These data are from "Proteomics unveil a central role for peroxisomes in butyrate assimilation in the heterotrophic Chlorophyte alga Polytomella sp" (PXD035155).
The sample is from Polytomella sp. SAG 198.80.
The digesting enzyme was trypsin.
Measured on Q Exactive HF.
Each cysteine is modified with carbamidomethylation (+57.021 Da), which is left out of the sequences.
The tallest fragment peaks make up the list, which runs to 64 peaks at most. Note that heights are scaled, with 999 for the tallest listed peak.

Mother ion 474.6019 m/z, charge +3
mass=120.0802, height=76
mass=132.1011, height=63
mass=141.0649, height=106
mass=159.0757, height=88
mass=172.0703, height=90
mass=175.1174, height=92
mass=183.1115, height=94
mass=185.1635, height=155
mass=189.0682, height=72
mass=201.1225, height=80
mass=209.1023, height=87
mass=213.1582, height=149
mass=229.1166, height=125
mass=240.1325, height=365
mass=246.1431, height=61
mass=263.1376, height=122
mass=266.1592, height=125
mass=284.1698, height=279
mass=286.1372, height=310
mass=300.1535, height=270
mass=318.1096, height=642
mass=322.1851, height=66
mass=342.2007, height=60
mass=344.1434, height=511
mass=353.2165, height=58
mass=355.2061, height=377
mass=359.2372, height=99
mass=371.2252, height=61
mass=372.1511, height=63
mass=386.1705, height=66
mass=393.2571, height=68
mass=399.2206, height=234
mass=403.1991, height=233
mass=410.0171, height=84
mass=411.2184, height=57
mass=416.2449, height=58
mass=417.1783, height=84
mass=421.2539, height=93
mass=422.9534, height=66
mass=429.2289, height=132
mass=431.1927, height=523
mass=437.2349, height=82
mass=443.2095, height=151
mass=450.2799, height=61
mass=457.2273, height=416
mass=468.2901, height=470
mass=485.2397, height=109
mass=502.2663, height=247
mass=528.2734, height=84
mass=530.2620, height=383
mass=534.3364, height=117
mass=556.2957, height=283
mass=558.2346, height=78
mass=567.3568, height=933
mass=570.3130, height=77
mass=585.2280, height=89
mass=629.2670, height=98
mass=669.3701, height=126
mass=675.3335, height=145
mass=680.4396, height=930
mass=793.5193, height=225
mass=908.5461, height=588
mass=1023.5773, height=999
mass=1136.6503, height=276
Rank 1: ADVLDDIIVIAHK
Conf.: secure
Other contenders: -
Molecular formula: C64H108N16O20; Calculated monoisotopic mass: 1420.7926 Da; Precursor error: -6.1 ppm; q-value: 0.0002; Protein: Cytochrome P450 (PPAR00522_LOCUS7550, A0A7S0YBK6); Observed mass: 1420.784 Da
Fragment ions:
- 159.0757: a2
- 185.1635: internal-VL-CO
- 201.1225: internal-LD-CO
- 209.1023: internal-AH
- 213.1582: internal-VL
- 229.1166: internal-LD
- 266.1592: y2-H2O
- 284.1698: y2
- 286.1372: b3
- 322.1851: internal-IAH
- 342.2007: internal-DII
- 344.1434: internal-LDD
- 355.2061: y3
- 371.2252: a4
- 399.2206: b4
- 421.2539: internal-VIAH
- 443.2095: internal-DVLD
- 450.2799: y4-H2O
- 457.2273: internal-LDDI
- 468.2901: y4
- 567.3568: y5
- 629.2670: b6
- 680.4396: y6
- 793.5193: y7
- 908.5461: y8
- 1023.5773: y9
- 1136.6503: y10